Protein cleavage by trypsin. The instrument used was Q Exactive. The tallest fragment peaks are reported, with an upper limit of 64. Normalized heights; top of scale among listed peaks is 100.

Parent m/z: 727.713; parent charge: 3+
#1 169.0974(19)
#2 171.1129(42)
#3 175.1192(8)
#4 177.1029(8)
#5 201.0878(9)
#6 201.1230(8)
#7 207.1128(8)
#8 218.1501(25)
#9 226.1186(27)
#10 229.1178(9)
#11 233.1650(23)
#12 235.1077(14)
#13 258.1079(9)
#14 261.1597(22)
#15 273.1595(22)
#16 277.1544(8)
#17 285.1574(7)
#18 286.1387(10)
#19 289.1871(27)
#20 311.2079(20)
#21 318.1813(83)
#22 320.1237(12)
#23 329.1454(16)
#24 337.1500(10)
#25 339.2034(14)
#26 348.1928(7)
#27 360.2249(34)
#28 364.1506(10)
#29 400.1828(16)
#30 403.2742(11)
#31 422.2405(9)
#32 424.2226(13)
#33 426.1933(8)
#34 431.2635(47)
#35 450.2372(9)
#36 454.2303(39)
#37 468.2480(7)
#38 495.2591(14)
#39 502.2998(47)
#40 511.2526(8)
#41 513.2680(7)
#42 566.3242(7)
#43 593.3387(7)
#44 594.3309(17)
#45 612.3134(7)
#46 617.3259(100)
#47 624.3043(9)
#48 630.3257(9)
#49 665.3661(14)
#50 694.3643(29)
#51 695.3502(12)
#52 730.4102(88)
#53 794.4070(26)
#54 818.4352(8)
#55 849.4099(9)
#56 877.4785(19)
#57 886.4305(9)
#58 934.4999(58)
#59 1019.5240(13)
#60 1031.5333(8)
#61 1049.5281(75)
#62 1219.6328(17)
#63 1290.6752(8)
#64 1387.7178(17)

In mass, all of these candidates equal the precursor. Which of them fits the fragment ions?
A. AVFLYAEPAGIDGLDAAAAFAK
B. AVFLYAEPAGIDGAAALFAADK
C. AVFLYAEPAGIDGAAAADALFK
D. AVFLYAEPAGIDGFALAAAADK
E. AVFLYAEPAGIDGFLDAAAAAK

(E)
Counting the matched b and y ions gives 15 for A, 14 for B, 15 for C, 15 for D and 20 for E.

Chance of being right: 0.99
Matched peaks: 169.10 (internal PA), 171.11 (b2), 201.09 (internal AE), 201.12 (y2-17), 207.11 (internal YA-28), 218.15 (y2), 226.12 (internal PAG), 229.12 (internal ID), 233.17 (internal FL-28), 235.11 (internal YA), 258.11 (internal DAA), 261.16 (internal FL), 277.15 (internal LY), 285.16 (internal AAAA), 286.14 (internal GID), 289.19 (y3), 318.18 (b3), 320.12 (internal DGF), 329.15 (internal DAAA), 339.20 (internal PAGI), 348.19 (internal LYA), 360.22 (y4), 364.15 (internal YAE), 424.22 (internal FLY), 431.26 (b4), 454.23 (internal PAGID), 495.26 (internal FLYA), 502.30 (y6), 511.25 (internal PAGIDG), 594.33 (b5), 617.33 (y7), 665.37 (b6), 694.36 (y15^2+), 730.41 (y8), 794.41 (b7), 877.48 (y9), 934.50 (y10), 1019.52 (b10), 1049.53 (y11), 1219.63 (y13), 1290.68 (y14), 1387.72 (y15)